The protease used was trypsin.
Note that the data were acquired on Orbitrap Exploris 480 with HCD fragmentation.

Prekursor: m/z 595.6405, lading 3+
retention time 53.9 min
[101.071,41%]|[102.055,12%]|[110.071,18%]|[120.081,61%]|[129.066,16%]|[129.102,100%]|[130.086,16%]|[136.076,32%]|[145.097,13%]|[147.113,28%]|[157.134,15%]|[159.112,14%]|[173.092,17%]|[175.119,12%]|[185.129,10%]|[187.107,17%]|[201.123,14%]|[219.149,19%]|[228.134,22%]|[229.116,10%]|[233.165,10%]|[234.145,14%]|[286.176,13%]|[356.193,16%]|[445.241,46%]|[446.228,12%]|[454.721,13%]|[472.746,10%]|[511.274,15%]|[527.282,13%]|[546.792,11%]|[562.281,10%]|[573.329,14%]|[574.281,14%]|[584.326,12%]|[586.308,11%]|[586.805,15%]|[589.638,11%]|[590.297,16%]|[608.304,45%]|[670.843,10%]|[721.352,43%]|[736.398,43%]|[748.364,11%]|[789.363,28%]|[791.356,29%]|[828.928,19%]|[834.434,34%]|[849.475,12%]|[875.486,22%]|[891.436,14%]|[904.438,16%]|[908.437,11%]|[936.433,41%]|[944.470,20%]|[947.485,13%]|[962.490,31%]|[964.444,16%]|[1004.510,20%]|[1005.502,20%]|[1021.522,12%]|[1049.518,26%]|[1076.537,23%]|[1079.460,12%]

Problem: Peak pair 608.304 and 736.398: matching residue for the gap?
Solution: A gap of 128.094 fits lysine (K), residue mass 128.095.

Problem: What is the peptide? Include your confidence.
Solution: GAENRFNFIKYPNSK
Estimated probability: 99%

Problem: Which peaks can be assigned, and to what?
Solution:
m/z 101.071: a2
m/z 102.055: E immonium
m/z 120.081: F immonium
m/z 129.066: b2
m/z 129.102: y1-H2O
m/z 130.086: y1-NH3
m/z 136.076: Y immonium
m/z 147.113: y1
m/z 234.145: y2
m/z 445.241: y4
m/z 546.792: y9-H2O++
m/z 589.638: parent-H2O+++
m/z 590.297: y5-H2O
m/z 608.304: y5
m/z 670.843: b11++
m/z 736.398: y6
m/z 789.363: b7
m/z 828.928: y13++
m/z 849.475: y7
m/z 908.437: a8
m/z 936.433: b8
m/z 1021.522: a9
m/z 1049.518: b9

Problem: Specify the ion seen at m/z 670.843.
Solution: Identity of m/z 670.843: b11++ - the first 11 residues (GAENRFNFIKY), charge 2+.

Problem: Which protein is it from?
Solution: Elongation factor G (DWX27_15790, A0A3E4KYX4, Bacteroides intestinalis), residues 385 to 399.